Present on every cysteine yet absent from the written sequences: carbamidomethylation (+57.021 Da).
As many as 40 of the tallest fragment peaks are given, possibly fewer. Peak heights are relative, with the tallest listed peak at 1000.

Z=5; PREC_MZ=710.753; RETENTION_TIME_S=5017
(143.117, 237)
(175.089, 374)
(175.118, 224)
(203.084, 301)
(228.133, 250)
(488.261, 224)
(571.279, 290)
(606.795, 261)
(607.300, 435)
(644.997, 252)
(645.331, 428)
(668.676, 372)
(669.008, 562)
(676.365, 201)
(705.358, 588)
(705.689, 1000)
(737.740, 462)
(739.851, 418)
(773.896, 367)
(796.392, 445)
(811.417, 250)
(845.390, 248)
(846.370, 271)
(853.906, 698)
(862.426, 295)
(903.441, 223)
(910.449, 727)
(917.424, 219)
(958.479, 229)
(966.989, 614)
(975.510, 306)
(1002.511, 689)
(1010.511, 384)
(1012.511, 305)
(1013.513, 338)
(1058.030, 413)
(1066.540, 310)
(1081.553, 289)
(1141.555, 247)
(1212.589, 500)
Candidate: [Carbamyl]-M[Oxidation]ALIQMGSVEEAVQALIDLHNHDLGENHHLR (confidence 0.55) / [Carbamyl]-MALIQM[Oxidation]GSVEEAVQALIDLHNHDLGENHHLR (confidence 0.35)
Observed mass: 3548.729 Da
Explained peaks, taking the likeliest candidate:
y1: 175.12
internal VQ: 228.13
y15^3: 607.30
y16^3: 645.00
y16^3 13C: 645.33
y17^3: 668.68
y17^3 13C: 669.01
y5: 676.37
y12^2: 739.85
y13^2: 796.39
y14^2: 853.91
y7: 862.43
y15^2: 910.45
y8-NH3: 958.48
y16^2: 966.99
y8: 975.51
y17^2: 1002.51
y18-NH3^2: 1058.03
y18^2: 1066.54

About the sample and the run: The sample derives from Homo sapiens. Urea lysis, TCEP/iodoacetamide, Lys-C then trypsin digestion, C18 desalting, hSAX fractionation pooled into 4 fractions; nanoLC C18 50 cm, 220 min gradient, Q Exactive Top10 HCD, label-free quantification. Recorded for this sample: strain: NB4; material: cells; medium: RPMI-1640; method: label-free nanoLC-MS/MS, Q Exactive, Top10 HCD. The digest was prepared with trypsin. Acquired with HCD fragmentation.